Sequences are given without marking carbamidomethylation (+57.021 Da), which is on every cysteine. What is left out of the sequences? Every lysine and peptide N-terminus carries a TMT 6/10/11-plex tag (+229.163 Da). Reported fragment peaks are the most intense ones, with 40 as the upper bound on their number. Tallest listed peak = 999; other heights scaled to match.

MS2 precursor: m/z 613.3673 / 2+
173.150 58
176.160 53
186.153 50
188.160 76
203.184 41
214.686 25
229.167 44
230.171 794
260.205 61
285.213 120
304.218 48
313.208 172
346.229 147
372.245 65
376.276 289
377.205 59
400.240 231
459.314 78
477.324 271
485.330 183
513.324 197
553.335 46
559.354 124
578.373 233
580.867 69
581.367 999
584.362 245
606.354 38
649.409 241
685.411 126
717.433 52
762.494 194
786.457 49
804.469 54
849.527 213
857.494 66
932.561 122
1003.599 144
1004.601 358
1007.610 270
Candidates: {"M[Oxidation]SIATTK": "99%"}
Bonds covered: 6 of 6
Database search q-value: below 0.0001
Protein: Titin (Ttn, A2ASS6)
Residues: 30483-30489
Stretches of unproven order: none
Assigned peaks:
y1: 376.28
y2: 477.32
y3: 578.37
y4: 649.41
y5: 762.49
y6: 849.53
b1: 377.21
y2-H2O: 459.31
b2-CH4SO: 400.24
b3-CH4SO: 513.32
b4-CH4SO: 584.36
b5-CH4SO: 685.41
b6-CH4SO: 786.46
p-CH4SO^2: 581.37
intact tag: 230.17

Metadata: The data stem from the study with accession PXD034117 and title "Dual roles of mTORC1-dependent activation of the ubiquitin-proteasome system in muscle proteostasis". Species sampled: Mus musculus. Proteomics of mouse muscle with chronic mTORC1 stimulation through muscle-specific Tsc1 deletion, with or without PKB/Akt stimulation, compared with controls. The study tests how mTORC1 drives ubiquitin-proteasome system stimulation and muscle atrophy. Sample details: material: skeletal muscle. Proteins were cut into peptides with trypsin. These spectra were measured on Q Exactive HF.